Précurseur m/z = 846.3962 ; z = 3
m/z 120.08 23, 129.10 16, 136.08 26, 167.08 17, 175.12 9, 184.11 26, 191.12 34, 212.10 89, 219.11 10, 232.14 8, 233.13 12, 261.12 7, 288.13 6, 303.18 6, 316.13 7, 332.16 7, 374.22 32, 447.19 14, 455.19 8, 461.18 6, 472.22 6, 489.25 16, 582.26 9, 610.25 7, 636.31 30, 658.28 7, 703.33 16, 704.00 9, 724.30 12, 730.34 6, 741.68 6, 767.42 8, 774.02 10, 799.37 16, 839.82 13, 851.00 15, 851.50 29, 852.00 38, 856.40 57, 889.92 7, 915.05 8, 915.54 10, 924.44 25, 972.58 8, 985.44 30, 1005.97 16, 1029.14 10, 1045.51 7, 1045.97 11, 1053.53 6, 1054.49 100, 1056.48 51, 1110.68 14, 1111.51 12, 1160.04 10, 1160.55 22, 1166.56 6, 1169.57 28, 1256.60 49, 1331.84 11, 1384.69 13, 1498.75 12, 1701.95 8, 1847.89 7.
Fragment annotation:
y1 +R: 175.12
y2 +G: 232.14
y3 +A: 303.18
y4 +A: 374.22
y5 +D: 489.25
y6 +F: 636.31
y7 +Y: 799.37
y8 +G: 856.40
y9 +E: 985.44
y10 +A: 1056.48
y11 +L: 1169.57
y12 +S: 1256.60
y13 +K: 1384.69
y14 +N: 1498.75
y17 +ADY: 1847.89
y17++: 924.44
y18++ +Y: 1005.97
y19++ +P: 1054.49
y20++ +N: 1111.51
y21++ +P: 1160.04
b2 +AF: 219.11
y5-NH3: 472.22
y19-NH3++: 1045.97
a2: 191.12
int PN-CO: 184.11
int PN: 212.10
int PY-CO: 233.13
int PY: 261.12
int PYA: 332.16
int PYAD: 447.19
int PYADY: 610.25
int PNPYAD: 658.28
immonium F: 120.08
immonium Y: 136.08
y21++ M+1: 1160.55
What it could be:
1. AFPNPYADYNKSLAEGYFDAAGR: firm
Precursor error: +0.3 ppm
Matched intensity: 72%
Protein match: Glutathione S-transferase LANCL1 (LANCL1, O43813)
Location: 5-27
Taxon: Homo sapiens
Stretches of unproven order: A1-F2, A7-Y9

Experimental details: Source species: Homo sapiens. Flag-Trap immunoprecipitation of JUNB-FLAG, on-bead reduction (DTT), alkylation (chloroacetamide), overnight Arg-C digestion, C18 desalting; nanoLC (Ultimate 3000, EASY-spray) coupled to Orbitrap Eclipse, label-free DDA. Experimental condition: strain: HAP1; material: cells; genotype: ADO knockout, transfected with JUNB-FLAG plasmid; health: chronic myelogenous leukemia derived cell line; treatment: non-targeting control siRNA; dose: 25 nM siRNA; medium: IMDM; extract: JUNB-FLAG immunoprecipitation (Flag-Trap), Arg-C digest. The fragmentation method was HCD, and the measurements were made on Orbitrap Eclipse.